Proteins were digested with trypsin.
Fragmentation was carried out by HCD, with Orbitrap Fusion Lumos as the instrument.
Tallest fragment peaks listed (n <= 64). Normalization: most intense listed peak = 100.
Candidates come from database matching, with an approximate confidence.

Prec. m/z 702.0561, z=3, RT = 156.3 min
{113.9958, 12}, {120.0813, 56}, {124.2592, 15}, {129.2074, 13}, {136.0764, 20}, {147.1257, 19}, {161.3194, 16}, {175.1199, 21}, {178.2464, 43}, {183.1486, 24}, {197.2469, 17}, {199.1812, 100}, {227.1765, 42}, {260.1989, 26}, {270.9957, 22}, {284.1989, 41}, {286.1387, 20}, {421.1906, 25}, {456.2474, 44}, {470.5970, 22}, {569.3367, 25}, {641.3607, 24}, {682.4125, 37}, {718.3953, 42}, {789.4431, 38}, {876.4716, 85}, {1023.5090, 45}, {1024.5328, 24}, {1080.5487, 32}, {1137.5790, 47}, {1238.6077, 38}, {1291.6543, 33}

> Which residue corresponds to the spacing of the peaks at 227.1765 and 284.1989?
Delta = 57.0224; match: glycine (G) (residue mass 57.0215).

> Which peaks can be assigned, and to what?
260.1989: y2 +LK
718.3953: y6
789.4431: y7 +A
876.4716: y8 +S
1080.5487: y10 +GF
1137.5790: y11 +G
1238.6077: y12 +T
227.1765: b2 +II
284.1989: b3 +G
569.3367: b6 +DAV
682.4125: b7 +I
1291.6543: y13-H2O
199.1812: a2
286.1387: internal IGD
120.0813: immonium F

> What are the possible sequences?
IIGDAVILATGGFSADETLLK, 99%

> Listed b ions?
b2, b3, b6 and b7.

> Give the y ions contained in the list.
y2, y6, y7, y8, y10, y11 and y12.

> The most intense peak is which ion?
The signal at m/z 199.1812 corresponds to a2, namely the first 2 residues (II), charge 1+, minus CO.